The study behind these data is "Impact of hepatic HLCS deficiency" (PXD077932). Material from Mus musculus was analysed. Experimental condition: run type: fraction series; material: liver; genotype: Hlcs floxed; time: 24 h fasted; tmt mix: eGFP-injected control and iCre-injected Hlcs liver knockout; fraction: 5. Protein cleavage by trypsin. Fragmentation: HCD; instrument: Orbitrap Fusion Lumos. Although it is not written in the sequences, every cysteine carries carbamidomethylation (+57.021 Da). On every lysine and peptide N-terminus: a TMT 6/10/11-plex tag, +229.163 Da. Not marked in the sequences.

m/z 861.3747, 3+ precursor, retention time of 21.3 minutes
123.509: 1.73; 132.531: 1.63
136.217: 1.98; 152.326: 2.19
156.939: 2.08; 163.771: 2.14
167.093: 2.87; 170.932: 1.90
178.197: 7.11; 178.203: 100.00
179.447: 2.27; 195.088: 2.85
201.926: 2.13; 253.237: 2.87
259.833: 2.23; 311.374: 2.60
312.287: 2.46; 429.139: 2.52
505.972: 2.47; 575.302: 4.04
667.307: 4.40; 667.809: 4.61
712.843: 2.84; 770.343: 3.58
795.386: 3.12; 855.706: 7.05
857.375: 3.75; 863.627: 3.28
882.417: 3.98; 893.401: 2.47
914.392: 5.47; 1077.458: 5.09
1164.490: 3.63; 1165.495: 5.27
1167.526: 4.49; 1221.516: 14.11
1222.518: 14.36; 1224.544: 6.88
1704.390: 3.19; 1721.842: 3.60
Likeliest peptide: SGGGSYGSGGGGGGHGSYGSGSSSGGYR
P(correct): 90%
Modified residues: only the fixed ones
Matched intensity: 31%
Bond coverage: 11 of 27
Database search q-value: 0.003
Species: Homo sapiens
Peptide ends: one end was not made by the enzyme
Peak annotations:
575.30: b5
770.34: y8
795.39: b7
855.71: parent-17^3+
857.38: y9
882.42: b8
914.39: y10
1077.46: y11
1164.49: y12
1167.53: b13
1221.52: y13
1222.52: y13 13C
1224.54: b14